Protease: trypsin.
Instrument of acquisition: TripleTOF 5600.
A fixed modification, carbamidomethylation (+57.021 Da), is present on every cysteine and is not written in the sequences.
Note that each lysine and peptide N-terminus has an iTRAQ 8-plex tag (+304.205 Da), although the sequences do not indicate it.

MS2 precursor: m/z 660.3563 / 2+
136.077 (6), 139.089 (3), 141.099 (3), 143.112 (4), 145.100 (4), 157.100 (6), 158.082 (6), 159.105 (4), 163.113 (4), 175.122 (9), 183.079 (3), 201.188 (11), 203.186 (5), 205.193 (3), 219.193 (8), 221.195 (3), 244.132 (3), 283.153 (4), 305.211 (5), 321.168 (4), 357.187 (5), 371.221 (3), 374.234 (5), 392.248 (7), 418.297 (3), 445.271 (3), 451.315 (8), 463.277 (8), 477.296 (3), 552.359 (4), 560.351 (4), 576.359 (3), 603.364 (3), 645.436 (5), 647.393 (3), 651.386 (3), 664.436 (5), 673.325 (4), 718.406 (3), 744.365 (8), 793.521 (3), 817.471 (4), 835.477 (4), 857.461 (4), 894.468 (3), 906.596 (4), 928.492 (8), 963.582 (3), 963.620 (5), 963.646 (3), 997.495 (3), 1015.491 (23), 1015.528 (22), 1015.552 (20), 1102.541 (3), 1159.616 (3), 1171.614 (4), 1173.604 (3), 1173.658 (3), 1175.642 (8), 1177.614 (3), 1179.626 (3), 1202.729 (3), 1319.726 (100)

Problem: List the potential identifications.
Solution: SAIASTFYR [confident]

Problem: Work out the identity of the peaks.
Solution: 1319.726 (parent), 175.122 (y1), 928.492 (y8), 463.277 (b2), 744.365 (y6), 392.248 (b1), 136.077 (imm(Y)), 305.211 (intact tag), 817.471 (b6-H2O), 857.461 (y7), 835.477 (b6), 673.325 (y5), 576.359 (b3), 445.271 (b2-H2O), 647.393 (b4)

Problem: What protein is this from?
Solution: Aminotransferase class I/classII large domain-containing protein (Ahy_A02g005786, A0A445E7W0), residues 329 to 337 (shared; other genes: 2).

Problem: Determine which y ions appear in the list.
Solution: y1, y5, y6, y7 and y8.